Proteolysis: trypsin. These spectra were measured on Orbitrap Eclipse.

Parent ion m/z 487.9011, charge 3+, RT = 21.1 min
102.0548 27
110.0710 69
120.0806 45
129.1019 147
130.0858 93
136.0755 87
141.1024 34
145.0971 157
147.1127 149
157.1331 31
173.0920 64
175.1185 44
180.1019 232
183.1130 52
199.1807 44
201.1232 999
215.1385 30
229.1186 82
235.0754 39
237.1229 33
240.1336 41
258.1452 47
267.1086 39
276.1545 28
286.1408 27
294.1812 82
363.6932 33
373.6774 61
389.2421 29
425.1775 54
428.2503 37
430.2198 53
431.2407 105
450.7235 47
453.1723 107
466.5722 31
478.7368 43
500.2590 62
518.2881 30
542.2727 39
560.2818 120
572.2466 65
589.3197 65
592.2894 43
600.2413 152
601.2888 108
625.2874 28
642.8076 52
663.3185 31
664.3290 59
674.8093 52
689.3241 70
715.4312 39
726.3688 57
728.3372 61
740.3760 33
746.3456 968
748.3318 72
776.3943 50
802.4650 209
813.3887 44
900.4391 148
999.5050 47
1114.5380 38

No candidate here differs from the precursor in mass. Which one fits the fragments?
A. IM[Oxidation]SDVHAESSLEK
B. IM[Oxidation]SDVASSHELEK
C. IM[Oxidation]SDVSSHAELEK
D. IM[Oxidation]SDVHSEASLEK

Chosen: C (IM[Oxidation]SDVSSHAELEK). Matched b and y ion counts: 10 for A, 11 for B, 14 for C and 10 for D.

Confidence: firm
Fragment matches: 147.1127: y1; 276.1545: y2; 389.2421: y3; 518.2881: y4; 589.3197: y5; 726.3688: y6; 363.6932: y6++; 900.4391: y8; 450.7235: y8++; 999.5050: y9; 500.2590: y9++; 1114.5380: y10; 601.2888: y11++; 674.8093: y12++; 129.1019: y1-H2O; 130.0858: y1-NH3; 258.1452: y2-H2O; 592.2894: y11-H2O++; 642.8076: y12-CH4SO++; 466.5722: precursor-CH4SO+++; 102.0548: imm(E); 110.0710: imm(H)
Probably co-isolated: DLGEEHFK (2+), giving 229.1186: b2; 286.1408: b3; 294.1812: y2; 431.2407: y3; 560.2818: y4; 689.3241: y5; 746.3456: y6